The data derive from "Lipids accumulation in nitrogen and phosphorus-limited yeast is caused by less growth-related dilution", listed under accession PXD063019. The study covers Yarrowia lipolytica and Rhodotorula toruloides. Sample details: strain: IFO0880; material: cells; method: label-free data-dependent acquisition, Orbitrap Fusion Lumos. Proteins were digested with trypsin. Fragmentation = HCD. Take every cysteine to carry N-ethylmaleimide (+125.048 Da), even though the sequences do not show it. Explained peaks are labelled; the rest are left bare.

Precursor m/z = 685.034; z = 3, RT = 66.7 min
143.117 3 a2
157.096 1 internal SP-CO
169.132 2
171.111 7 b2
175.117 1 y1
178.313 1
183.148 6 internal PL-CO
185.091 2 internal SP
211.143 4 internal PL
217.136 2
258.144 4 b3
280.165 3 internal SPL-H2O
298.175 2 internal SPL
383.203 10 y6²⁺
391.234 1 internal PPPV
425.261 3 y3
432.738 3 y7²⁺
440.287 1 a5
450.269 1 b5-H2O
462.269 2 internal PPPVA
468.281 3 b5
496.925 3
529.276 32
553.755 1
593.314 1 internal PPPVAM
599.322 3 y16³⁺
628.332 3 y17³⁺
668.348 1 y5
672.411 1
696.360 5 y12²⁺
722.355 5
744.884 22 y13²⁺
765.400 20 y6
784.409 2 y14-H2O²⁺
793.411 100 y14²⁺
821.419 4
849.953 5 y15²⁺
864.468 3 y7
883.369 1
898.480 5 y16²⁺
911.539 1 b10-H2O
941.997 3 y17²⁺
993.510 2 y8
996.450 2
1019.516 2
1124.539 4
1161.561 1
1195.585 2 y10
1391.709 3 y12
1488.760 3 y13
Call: VASPLPPPVAMEVPQDHLR
ID confidence: 0.99
Modifications: none
Elemental formula: C92H149N25O26S
Theoretical neutral mass: 2052.0826 Da
Explained intensity: 80%
Cleavages seen: 13 of 18
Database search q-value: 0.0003
Protein: BY PROTMAP: gi|472588504|gb|EMS25976.1| CCR4-NOT transcriptional complex subunit CAF120 [Rhodosporidium toruloides NP11] gi|647396296|emb|CDR38336.1| RHTO0S03e08394g1_1 [Rhodosporidium toruloides] (FGENESH: predicted gene_1.521, A0A0K3C835)
Residues: 1223-1241
Species: Rhodotorula toruloides